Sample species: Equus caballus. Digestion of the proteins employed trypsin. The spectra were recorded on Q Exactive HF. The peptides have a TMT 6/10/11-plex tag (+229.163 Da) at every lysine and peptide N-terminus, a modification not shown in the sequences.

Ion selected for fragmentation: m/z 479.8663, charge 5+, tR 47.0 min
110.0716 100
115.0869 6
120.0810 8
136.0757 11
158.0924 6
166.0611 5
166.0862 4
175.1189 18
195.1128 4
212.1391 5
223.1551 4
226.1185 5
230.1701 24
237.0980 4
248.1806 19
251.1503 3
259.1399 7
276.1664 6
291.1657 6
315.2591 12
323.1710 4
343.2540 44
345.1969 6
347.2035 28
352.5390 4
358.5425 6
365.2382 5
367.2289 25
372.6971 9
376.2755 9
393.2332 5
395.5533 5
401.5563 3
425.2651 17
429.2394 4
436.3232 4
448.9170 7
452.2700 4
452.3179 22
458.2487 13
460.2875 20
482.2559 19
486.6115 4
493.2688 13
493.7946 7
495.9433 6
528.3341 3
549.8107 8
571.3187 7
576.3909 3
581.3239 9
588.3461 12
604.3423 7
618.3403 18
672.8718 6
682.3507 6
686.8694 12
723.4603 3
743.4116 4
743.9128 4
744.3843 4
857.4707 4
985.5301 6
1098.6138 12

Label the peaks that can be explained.
* 110.0716 = imm. H
* 136.0757 = imm. Y
* 158.0924 = y1-17
* 175.1189 = y1
* 195.1128 = PP internal
* 223.1551 = LH-28 internal
* 226.1185 = PQ internal
* 230.1701 = cleaved tag
* 251.1503 = LH internal
* 259.1399 = y2-17
* 276.1664 = y2
* 291.1657 = b3(2+)
* 323.1710 = PPQ internal
* 345.1969 = b1
* 347.2035 = y3
* 372.6971 = b4(2+)
* 429.2394 = b5(2+)
* 458.2487 = b9(3+)
* 460.2875 = y4
* 482.2559 = b2
* 493.2688 = b6(2+)
* 495.9433 = b10(3+)
* 549.8107 = b7(2+)
* 571.3187 = y5-17
* 581.3239 = b3
* 588.3461 = y5
* 618.3403 = b8(2+)
* 686.8694 = b9(2+)
* 743.4116 = b10(2+)
* 743.9128 = b10(2+)+i
* 744.3843 = b4
* 857.4707 = b5
* 985.5301 = b6
* 1098.6138 = b7

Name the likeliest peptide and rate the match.
DHVYLQLHHLPPQQLATR
Chance of being right: 99%
Runners-up: n/a

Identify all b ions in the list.
b1, b2, b3, b4, b5, b6, b7, b8, b9 and b10.

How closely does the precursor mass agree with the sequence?
m/z (calc) = 479.8697; error = -7.2 ppm.